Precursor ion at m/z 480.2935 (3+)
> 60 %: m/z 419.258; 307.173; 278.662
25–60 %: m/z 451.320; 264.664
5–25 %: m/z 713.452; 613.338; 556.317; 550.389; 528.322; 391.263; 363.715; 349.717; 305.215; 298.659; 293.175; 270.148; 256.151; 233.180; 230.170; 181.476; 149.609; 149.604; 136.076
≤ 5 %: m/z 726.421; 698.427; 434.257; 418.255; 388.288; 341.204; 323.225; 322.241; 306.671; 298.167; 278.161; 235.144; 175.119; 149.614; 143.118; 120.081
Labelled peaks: y1 +K(+304.21) at 451.320; y2 +V at 550.389; y3 +Y at 713.452; b1 +(+304.21)-N at 419.258; b2 +H at 556.317; b2 2+ at 278.662; b3 +G at 613.338; b3 2+ at 307.173; b4 +L at 726.421; b4 2+ at 363.715; b2-NH3 2+ at 270.148; b3-H2O 2+ at 298.167; b3-NH3 2+ at 298.659; a1 at 391.263; a2 at 528.322; a4 at 698.427; immonium Y at 136.076; tag ion at 305.215
Match: (+304.21)-NHGLYVK(+304.21)
Certainty: 0.99
Modifications: a TMTpro tag on the N-terminus and a TMTpro tag on K7 | Theoretical neutral mass: 1437.8589 Da | Precursor error: -0.2 ppm | Matched intensity: 73% | Bond coverage: 6 of 6 | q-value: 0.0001 | Protein: Neutral alpha-glucosidase AB (Ganab, Q8BHN3) | Protein's organism: Mus musculus

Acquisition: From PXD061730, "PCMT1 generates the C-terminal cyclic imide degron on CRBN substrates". Species in the dataset: Homo sapiens and Mus musculus. Sample details: run type: fraction series; material: hippocampus; tmt channels: wild type and Crbn knockout mice (4 each); fraction: 14. Digested with trypsin. The peptide ions were fragmented by HCD; the mass spectrometer was Orbitrap Eclipse.